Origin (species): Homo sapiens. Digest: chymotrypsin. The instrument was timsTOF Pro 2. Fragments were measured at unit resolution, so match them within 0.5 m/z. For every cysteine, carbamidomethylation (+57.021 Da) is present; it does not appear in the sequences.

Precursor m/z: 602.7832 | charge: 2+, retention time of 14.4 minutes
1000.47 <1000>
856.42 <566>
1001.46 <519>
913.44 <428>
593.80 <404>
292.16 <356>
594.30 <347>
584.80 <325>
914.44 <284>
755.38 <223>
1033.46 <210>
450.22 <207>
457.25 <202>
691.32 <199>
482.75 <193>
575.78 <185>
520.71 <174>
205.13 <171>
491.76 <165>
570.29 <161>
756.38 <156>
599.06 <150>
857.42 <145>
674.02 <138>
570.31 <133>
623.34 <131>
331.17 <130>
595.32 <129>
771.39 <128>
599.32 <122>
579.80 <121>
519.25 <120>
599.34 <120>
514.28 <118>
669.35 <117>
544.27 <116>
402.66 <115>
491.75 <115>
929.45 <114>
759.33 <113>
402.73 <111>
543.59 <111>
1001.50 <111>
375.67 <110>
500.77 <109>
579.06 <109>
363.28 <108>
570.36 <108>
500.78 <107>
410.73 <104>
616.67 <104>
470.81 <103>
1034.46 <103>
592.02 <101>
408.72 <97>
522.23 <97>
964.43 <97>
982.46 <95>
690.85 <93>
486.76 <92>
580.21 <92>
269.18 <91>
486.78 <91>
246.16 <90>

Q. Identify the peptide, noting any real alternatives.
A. KPGSSGPGSTGSW (confidence 0.99)

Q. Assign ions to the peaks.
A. y1 205.13; y2 292.16; y4 450.22; y6 594.30; y7 691.32; b5 457.25; b6 514.28; b9 755.38; b10 856.42; b11 913.44; b12 1000.47; y3-18 331.17; y5-18 519.25; b12-18 982.46; prec-18^2 593.80; y6 M+1 595.32; b10 M+1 857.42; b11 M+1 914.44; b12 M+1 1001.46

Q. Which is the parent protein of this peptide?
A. Fibrinogen alpha chain (FGA, P02671), residues 322 to 334.

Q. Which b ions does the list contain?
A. b5, b6, b9, b10, b11 and b12.

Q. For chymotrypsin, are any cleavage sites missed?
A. It has none.

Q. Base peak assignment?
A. That's b12 at m/z 1000.47, in other words the first 12 residues (KPGSSGPGSTGS), charge 1+.